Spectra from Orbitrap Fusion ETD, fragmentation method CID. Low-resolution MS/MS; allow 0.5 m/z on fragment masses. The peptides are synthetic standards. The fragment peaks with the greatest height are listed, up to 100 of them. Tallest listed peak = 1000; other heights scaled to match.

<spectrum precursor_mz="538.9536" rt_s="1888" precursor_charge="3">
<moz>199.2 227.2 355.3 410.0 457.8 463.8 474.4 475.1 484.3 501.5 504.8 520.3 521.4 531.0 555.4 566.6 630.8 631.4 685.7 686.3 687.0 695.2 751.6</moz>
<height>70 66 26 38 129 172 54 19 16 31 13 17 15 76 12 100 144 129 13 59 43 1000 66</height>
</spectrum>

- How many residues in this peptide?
  It has 14 residues.

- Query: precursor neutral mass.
  1613.839 Da, the result of (m/z minus 1.00728) times 3.

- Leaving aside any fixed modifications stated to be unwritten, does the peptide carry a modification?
  The answer is no.

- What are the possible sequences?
  LLQEALEAEERGTR
How sure: 99%
Also possible: none in contention

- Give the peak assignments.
  y7²⁺ 410.0
y8²⁺ 474.4
y9²⁺ 531.0
y10²⁺ 566.6
y11²⁺ 630.8
y12²⁺ 695.2
y12³⁺ 463.8
y13²⁺ 751.6
y13³⁺ 501.5
b2 227.2
b3 355.3
b4 484.3
b5 555.4
y12-H2O³⁺ 457.8
a2 199.2

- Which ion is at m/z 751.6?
  You are looking at y13²⁺ at m/z 751.6, which corresponds to the last 13 residues (LQEALEAEERGTR), charge 2+.